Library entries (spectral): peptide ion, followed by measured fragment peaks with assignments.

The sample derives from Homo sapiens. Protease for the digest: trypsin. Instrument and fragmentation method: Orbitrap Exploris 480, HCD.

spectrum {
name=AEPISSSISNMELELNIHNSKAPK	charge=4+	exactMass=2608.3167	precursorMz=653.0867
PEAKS
(120.0809 27.9); (129.1024 83.9) y1-H2O; (136.0758 76.9); (147.1128 19.1) y1; (155.0814 15.5)
(169.1335 17.1); (173.0922 53.8) a2; (175.1199 11.5); (183.1492 49.0); (187.1441 23.3)
(193.0972 100.0); (197.1287 18.9); (201.0869 30.2) b2; (211.1439 21.9); (215.1387 19.8)
(221.0921 23.0); (226.1546 20.7) y2-H2O; (228.4573 13.6); (229.0935 20.4); (237.1347 18.6)
(240.1348 16.4); (243.1343 12.8); (244.1655 69.1) y2; (283.1433 14.6); (326.1707 14.5)
(342.1765 12.4); (405.7578 41.3); (454.2737 24.4); (472.2365 13.2) internal PISSS; (495.2162 12.1)
(549.3421 17.6); (561.3252 17.4) y10^2; (567.3520 51.9); (594.2871 21.1); (614.3962 13.6)
(625.8458 24.2) y11^2; (644.3781 12.3) y6; (656.3625 11.6); (682.3897 36.4) y12^2; (699.0240 13.1)
(704.6953 12.2) y19^3; (705.0310 18.9) y19^3 iso1; (715.2996 18.9); (737.9055 14.0) y13-H2O^2; (741.7048 12.9)
(746.9063 25.8) y13^2; (781.4316 27.7) y7; (786.3922 14.5); (810.5092 96.4); (814.3723 41.4)
(872.4249 11.9); (873.4519 12.2); (892.4545 27.0); (913.4691 14.4); (938.4874 11.8)
(963.4926 23.0); (995.4974 16.7); (1000.4755 15.4); (1008.5540 16.2) y9; (1048.0311 13.6) y19-NH3^2
(1095.5438 12.1); (1112.0671 11.6); (1281.6796 16.7); (1409.7411 18.8)
}
Certainty: 99%

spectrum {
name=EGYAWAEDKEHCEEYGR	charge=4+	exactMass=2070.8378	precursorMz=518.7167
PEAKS
(120.0809 10.7); (129.1024 30.3); (130.0655 6.9); (130.0862 5.4); (132.0808 9.1)
(136.0757 92.0) imm. Y; (147.1129 9.7); (149.0451 8.0); (157.1335 4.7); (158.0601 4.8)
(159.0918 20.3) imm. W; (167.0553 6.4); (169.0609 6.2) b2-H2O; (173.1285 35.4); (175.1191 31.1) y1
(187.0872 5.7); (193.0966 6.0); (201.1232 8.5); (207.1127 7.2); (221.1282 14.1)
(228.4700 11.1); (230.1325 6.2); (251.1025 100.0); (258.1205 5.6); (281.0504 9.4)
(287.1357 6.0); (299.0614 29.2); (304.1621 29.0); (307.1286 19.5); (320.6920 11.7)
(332.1229 6.7) b3-H2O; (344.9778 6.6); (352.1502 16.5); (359.0284 5.4); (380.1454 9.3)
(415.0371 10.3); (417.2459 34.8); (490.1875 4.9); (508.2015 10.2); (510.2605 5.8)
(524.2449 5.1) y4; (530.3291 49.8); (575.7477 4.7) y9^2; (576.2540 5.7) y9^2 iso1; (621.2871 5.5)
(633.2560 9.2); (635.3489 8.8); (640.3788 7.7); (641.3605 18.5); (658.3874 72.8)
(678.8592 37.3); (688.7795 4.7) y11-H2O^2; (697.7858 8.1) y11^2; (698.2752 4.6); (733.3022 23.0) y12^2
(739.3085 4.7); (756.2954 11.0) y6; (759.4356 31.3); (769.4224 7.4); (791.4378 4.5)
(893.3557 11.5) y7; (940.4756 5.3); (1022.3981 6.3) y8; (1082.5476 6.8)
}
Certainty: 99%